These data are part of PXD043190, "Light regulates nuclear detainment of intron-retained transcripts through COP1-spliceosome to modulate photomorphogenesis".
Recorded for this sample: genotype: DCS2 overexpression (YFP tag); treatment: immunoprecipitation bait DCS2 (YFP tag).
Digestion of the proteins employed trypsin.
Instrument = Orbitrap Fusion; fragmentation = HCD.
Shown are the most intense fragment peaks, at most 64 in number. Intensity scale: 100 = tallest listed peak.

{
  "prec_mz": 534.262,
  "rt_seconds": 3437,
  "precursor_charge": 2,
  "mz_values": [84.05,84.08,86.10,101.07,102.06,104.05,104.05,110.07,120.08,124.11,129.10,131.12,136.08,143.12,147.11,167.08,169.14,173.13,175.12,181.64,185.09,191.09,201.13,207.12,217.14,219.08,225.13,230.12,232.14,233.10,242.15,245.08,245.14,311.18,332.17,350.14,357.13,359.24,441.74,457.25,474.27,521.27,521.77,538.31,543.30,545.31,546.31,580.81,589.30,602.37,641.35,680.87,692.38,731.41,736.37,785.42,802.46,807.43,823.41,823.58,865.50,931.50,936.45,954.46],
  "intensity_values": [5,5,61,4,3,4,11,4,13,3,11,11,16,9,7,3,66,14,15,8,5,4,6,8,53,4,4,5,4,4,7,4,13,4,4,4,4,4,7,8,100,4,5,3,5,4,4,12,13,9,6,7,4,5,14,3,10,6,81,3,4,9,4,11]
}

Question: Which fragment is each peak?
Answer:
86.10	Imm-L/I
104.05	Imm-M
120.08	Imm-F
175.12	y1+
191.09	internal MS-CO
217.14	a2+
219.08	internal MS
245.14	b2+
332.17	b3+
350.14	internal SFD
457.25	y4-NH3+
474.27	y4+
589.30	y5+
736.37	y6+
823.41	y7+
954.46	y8+

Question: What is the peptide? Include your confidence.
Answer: LMSFDPTTR (very high, 98%)

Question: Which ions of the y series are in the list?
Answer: y1, y4, y5, y6, y7 and y8.

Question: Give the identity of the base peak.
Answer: m/z 474.27 is labelled y4+, which refers to the last 4 residues (PTTR), charge 1+.